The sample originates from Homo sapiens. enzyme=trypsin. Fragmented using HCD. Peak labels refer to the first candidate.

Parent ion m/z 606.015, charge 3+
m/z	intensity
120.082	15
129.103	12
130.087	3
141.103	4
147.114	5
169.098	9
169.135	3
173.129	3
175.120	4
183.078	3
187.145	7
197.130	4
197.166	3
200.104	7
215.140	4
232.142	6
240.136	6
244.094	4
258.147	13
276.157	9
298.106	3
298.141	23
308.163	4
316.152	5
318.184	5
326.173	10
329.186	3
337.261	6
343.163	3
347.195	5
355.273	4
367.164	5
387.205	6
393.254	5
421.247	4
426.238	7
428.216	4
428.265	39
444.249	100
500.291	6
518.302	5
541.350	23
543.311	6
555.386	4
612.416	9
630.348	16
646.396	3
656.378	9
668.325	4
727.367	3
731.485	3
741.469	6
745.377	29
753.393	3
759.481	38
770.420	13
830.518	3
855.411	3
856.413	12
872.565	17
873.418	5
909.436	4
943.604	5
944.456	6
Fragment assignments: immonium F (120.082) | y1-18 (129.103) | y1-17 (130.087) | internal PA-28 (141.103) | y1 (147.114) | internal PA (169.098) | b3-18^2 (169.135) | internal VP (197.130) | internal AQ (200.104) | internal QD (244.094) | y2-18 (258.147) | y2 (276.157) | internal PAE (298.141) | internal LGF (318.184) | y3-18 (329.186) | b3-18 (337.261) | y3 (347.195) | b3 (355.273) | y4-18 (426.238) | y8-18^2 (428.216) | y4 (444.249) | b5 (555.386) | b6 (612.416) | y6 (630.348) | y7-18 (727.367) | a7 (731.485) | b7-18 (741.469) | y7 (745.377) | b7 (759.481) | y8-17 (856.413) | b8 (872.565) | b9 (943.604)
ID: KLLSLGFLAQDSVPAEK
Conf.: very strong
Calculated mass: 1815.0142 Da; Backbone bonds with an ion: 12 of 16; Protein match: Zinc finger imprinted 2 (ZIM2, Q9NZV7); Organism: Homo sapiens; Neutral mass: 1815.023 Da; Order taken from the database: K1-L3, S4-L5, S12-V13